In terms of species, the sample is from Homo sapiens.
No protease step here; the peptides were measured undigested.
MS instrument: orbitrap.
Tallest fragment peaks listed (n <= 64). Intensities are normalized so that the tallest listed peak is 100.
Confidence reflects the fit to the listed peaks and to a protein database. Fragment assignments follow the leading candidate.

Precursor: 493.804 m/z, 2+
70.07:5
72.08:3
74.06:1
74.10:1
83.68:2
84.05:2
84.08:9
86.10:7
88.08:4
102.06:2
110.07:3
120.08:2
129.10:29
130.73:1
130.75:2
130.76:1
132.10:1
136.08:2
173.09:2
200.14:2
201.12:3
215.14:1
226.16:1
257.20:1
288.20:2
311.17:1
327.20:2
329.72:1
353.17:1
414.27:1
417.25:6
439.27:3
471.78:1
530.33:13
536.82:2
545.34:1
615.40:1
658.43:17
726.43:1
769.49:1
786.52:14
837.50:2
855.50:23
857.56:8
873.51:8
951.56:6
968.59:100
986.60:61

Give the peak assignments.
imm E-H2O (84.05) | imm K-NH3 (84.08) | imm L/I (86.10) | a1 (102.06) | y1 (132.10) | a2 (173.09) | y2 (288.20) | b3-H2O (311.17) | y5++ (329.72) | y3 (417.25) | b4-H2O (439.27) | y4 (530.33) | y5 (658.43) | y6-NH3 (769.49) | y6 (786.52) | b7-H2O (837.50) | b7 (855.50) | y7 (857.56) | prec (986.60)

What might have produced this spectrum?
EAKKIERL, 99%

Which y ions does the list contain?
y1, y2, y3, y4, y5, y6 and y7.

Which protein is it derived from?
Probable U3 small nucleolar RNA-associated protein 11 (UTP11, Q9Y3A2), residues 112 to 119.

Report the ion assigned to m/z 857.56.
The signal at m/z 857.56 corresponds to y7, namely the last 7 residues (AKKIERL), charge 1+.